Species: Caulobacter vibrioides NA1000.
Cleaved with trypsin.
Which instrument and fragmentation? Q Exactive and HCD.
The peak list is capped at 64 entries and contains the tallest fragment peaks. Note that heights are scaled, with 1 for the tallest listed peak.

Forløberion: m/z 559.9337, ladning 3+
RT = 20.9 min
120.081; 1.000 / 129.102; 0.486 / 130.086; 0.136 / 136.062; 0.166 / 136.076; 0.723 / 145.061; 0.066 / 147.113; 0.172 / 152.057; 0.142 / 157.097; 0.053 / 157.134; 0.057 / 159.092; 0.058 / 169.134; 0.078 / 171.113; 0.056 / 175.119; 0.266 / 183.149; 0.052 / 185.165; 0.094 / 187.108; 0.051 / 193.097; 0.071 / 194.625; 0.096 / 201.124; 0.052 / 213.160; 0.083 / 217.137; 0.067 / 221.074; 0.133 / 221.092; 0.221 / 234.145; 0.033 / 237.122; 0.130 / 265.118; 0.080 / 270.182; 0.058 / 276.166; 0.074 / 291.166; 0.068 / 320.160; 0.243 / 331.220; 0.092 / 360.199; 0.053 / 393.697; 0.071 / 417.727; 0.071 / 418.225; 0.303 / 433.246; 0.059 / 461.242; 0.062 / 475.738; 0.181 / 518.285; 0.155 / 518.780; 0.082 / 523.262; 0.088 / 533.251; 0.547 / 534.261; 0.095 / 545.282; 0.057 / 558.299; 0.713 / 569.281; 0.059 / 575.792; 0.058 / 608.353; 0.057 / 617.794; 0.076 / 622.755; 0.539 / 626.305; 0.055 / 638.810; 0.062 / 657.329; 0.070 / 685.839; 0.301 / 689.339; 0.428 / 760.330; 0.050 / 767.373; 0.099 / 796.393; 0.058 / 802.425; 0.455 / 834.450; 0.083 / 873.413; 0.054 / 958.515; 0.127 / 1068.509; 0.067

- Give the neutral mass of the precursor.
  That works out to 1676.779 Da: (m/z − 1.00728) × 3.

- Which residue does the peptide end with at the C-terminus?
  Lysine (K)

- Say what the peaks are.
  y1 +K (147.113), y2 +S (234.145), y3 +G (291.166), y9 2+ (518.285), y10 2+ +D (575.792), y11 2+ +Y (657.329), y12 2+ +G (685.839), y13 2+ +Y (767.373), b2 +SG (145.061), y1-H2O (129.102), y1-NH3 (130.086), internal-IEAF (461.242), immonium F (120.081), immonium Y (136.076)

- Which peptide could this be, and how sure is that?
  SGYGYDQRIEAFGSK - 99%

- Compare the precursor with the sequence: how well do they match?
  The error is -0.1 ppm, given a calculated m/z of 559.9338.

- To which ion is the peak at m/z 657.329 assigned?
  The m/z 657.329 peak is y11 2+, meaning the last 11 residues (YDQRIEAFGSK), charge 2+.